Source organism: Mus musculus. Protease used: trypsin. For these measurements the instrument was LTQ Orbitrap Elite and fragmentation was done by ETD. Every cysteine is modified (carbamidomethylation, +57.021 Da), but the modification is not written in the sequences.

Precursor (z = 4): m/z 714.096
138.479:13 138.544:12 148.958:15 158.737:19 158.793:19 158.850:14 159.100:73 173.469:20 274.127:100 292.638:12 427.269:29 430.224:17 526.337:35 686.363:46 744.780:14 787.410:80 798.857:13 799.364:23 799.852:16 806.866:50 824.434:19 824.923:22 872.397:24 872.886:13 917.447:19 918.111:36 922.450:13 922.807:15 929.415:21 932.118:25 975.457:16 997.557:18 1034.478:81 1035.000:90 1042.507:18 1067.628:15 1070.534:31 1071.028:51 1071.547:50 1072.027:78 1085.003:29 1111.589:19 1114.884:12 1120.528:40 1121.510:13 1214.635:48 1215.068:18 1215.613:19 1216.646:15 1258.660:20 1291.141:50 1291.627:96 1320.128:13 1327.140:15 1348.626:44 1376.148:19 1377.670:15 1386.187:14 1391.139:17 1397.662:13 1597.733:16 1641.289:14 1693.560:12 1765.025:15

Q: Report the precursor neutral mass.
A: Applying (m/z − 1.00728) × 4 yields 2852.355 Da.

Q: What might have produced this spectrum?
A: SKPPVCTLPNFLFEDGESFGQGRDR [0.99]

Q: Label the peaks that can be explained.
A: 274.127 = z2+, 1034.478 = z18++, 787.410 = c7+, 159.100 = z1+, 1291.141 = c23++, 686.363 = c6+, 1348.626 = c24++, 1120.528 = c20++, 526.337 = c5+, 1085.003 = z19++, 427.269 = c4+, 872.397 = z15++, 799.364 = z14++ iso1, 929.415 = z16++, 1258.660 = c11+, 1111.589 = c10+, 824.434 = c14++, 917.447 = z24+++, 997.557 = c9+, 430.224 = z3+, 922.450 = y8+, 798.857 = z14++

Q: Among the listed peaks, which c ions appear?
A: c4, c5, c6, c7, c9, c10, c11, c14, c20, c23 and c24.

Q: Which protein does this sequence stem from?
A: TBC domain-containing protein kinase-like protein (Tbck, Q8BM85), residues 348 to 372.

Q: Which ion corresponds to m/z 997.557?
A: m/z 997.557 is assigned as c9+, that is, the first 9 residues (SKPPVCTLP), charge 1+.